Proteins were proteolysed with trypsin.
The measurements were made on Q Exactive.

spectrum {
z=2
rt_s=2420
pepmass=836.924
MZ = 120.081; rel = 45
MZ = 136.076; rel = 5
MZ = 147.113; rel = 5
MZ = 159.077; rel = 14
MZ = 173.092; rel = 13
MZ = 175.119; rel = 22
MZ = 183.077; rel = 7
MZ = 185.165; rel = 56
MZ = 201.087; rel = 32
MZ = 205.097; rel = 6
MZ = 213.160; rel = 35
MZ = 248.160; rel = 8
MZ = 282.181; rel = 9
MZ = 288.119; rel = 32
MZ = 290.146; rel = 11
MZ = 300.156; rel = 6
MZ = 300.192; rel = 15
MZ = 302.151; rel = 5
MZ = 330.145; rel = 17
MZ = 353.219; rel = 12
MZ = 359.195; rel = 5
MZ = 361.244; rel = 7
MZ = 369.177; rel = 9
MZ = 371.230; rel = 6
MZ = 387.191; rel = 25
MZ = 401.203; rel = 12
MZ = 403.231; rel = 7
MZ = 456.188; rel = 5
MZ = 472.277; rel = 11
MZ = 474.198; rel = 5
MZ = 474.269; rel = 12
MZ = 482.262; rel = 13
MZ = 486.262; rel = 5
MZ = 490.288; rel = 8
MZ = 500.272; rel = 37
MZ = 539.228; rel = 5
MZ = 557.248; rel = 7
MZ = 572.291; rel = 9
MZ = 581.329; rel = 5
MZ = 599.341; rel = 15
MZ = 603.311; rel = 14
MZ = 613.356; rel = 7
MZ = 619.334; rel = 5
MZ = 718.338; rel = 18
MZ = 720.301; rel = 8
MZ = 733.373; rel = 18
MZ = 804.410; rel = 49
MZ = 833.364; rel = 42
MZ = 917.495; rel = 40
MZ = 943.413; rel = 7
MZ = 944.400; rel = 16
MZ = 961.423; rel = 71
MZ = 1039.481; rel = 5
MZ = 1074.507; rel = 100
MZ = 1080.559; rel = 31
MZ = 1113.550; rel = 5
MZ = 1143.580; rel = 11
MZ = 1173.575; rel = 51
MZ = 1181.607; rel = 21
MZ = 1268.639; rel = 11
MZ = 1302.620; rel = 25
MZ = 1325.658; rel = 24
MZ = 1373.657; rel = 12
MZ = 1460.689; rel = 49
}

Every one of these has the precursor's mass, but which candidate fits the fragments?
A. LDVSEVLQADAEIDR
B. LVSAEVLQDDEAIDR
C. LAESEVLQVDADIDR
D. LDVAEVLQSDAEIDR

(B)
Compare the matched b and y ions: 5 for A, 18 for B, 6 for C and 5 for D.

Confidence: high, 99%
Fragment annotation: 1074.507 y9, 961.423 y8, 185.165 a2, 1173.575 y10, 1460.689 y13, 833.364 y7, 500.272 b5, 213.160 b2, 288.119 SAE internal, 1302.620 y11, 387.191 VSAE internal, 175.119 y1, 718.338 y6, 944.400 y8-NH3, 300.192 b3, 599.341 b6, 159.077 SA internal, 603.311 y5, 482.262 b5-H2O, 353.219 b4-H2O, 1373.657 y12, 474.269 y4, 290.146 y2, 472.277 a5, 282.181 b3-H2O, 403.231 y3, 943.413 y8-H2O, 300.156 AEV internal, 371.230 b4, 581.329 b6-H2O
Further peaks fit a co-eluting peptide: EAFGSTYIANEELTK (2+), giving 147.113 y1, 201.087 b2, 248.160 y2, 361.244 y3, 490.288 y4, 619.334 y5, 733.373 y6, 804.410 y7, 917.495 y8, 1080.559 y9, 1181.607 y10, 1268.639 y11, 1325.658 y12